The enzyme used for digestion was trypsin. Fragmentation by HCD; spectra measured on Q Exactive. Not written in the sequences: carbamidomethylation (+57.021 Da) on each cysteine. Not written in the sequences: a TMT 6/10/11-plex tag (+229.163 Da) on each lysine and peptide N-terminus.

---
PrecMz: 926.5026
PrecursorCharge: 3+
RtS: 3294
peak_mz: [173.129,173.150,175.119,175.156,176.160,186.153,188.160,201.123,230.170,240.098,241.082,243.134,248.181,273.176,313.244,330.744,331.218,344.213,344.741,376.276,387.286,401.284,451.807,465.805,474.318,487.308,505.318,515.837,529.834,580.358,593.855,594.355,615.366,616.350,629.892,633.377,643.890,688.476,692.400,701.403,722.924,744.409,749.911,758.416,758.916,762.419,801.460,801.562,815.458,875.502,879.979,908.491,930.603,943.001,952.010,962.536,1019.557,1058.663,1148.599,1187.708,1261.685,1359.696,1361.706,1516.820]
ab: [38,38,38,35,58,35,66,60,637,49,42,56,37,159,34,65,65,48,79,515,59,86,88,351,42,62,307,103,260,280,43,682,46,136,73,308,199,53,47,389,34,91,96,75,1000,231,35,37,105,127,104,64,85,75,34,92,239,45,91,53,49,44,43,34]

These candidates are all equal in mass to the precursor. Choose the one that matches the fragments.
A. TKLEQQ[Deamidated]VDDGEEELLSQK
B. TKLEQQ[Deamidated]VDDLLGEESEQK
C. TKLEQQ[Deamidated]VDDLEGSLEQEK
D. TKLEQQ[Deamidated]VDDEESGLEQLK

Selected: C, TKLEQQ[Deamidated]VDDLEGSLEQEK.

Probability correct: 99%
Fragment ions:
mz,ion
173.129,int SL-CO
201.123,int SL
230.170,intact tag
243.134,int LE
331.218,b1
344.741,b2^2
376.276,y1
401.284,b3^2
465.805,b4^2
487.308,y2-H2O
505.318,y2
529.834,b5^2
594.355,b6^2
615.366,y3-H2O
616.350,y3-NH3
633.377,y3
643.890,b7^2
688.476,b2
692.400,b8-H2O^2
701.403,b8^2
744.409,y4-H2O
749.911,b9-H2O^2
758.916,b9^2
762.419,y4
801.562,b3
815.458,b10^2
875.502,y5
879.979,b11^2
908.491,b12^2
930.603,b4
943.001,b13-H2O^2
952.010,b13^2
962.536,y6
1019.557,y7
1058.663,b5
1148.599,y8
1187.708,b6
1261.685,y9
1359.696,y10-NH3
1516.820,b9